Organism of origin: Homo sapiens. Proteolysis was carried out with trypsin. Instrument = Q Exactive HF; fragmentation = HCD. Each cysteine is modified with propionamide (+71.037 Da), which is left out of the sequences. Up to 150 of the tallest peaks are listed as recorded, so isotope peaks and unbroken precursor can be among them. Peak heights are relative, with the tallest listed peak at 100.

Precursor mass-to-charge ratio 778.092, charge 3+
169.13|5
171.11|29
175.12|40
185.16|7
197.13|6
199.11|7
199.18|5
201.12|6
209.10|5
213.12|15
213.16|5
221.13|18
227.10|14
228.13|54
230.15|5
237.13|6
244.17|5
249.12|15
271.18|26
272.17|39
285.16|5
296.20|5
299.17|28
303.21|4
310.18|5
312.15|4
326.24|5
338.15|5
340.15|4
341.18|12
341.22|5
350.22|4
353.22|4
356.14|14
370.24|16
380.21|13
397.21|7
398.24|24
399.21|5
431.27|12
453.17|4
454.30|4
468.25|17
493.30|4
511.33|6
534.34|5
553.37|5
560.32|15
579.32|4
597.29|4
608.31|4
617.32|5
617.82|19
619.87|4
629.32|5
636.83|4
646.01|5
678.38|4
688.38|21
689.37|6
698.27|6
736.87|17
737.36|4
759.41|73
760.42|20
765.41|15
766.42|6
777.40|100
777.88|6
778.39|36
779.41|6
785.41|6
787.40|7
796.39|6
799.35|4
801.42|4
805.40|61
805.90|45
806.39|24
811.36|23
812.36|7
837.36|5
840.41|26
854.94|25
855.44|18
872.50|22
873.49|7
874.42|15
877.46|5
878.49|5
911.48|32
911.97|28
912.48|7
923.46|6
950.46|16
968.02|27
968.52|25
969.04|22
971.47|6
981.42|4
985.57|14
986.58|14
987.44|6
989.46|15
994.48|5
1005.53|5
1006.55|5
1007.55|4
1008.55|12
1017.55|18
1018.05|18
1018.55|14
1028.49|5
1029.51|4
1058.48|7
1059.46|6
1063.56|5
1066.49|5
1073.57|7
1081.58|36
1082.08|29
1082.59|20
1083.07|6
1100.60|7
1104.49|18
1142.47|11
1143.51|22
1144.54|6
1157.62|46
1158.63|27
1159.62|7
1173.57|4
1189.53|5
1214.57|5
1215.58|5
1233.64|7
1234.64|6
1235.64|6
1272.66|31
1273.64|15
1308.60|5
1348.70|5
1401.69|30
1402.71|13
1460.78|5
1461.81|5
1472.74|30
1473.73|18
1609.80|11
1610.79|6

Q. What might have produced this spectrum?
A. {"GLGAVILVHAEN(+0.98)GDLIAQEQKR": "99%"}

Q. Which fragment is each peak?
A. 759.41 (y6), 805.40 (y14++), 228.13 (b3), 1157.62 (y10), 805.90 (y14++ 13C), 175.12 (y1), 1081.58 (y20++), 911.48 (y16++), 1272.66 (y11), 1401.69 (y12), 1472.74 (y13), 171.11 (b2), 1082.08 (y20++ 13C), 299.17 (b4), 1158.63 (y10 13C), 968.02 (y17++), 271.18 (a4), 968.52 (y17++ 13C), 854.94 (y15++), 398.24 (b5), 872.50 (y7), 688.38 (y5), 1082.59 (y20++ 13C2), 1018.05 (y18++ 13C), 1017.55 (y18++), 855.44 (y15++ 13C), 736.87 (y13++), 370.24 (a5), 560.32 (y4), 1018.55 (y18++ 13C2), 985.57 (y8), 986.58 (y8 13C), 380.21 (y6++), 431.27 (y3), 1008.55 (y18-H2O++), 1609.80 (y14), 1100.60 (y9), 185.16 (internal VI-CO), 1159.62 (y10 13C2), 511.33 (b6), 237.13 (internal VH), 796.39 (y14-H2O++), 1610.79 (y14 13C), 209.10 (internal HA), 213.16 (internal VI), 341.22 (internal LGAV), 338.15 (internal HAE), 326.24 (internal VIL), 1460.78 (b15), 493.30 (y8++), 350.22 (internal LVH), 579.32 (y10++), 453.17 (internal HAEN(+0.98)), 636.83 (y11++), 303.21 (y2)

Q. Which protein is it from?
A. Dihydropyrimidinase-related protein 1 (CRMP1, Q14194), residues 190 to 211.

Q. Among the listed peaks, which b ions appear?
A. b2, b3, b4, b5, b6 and b15.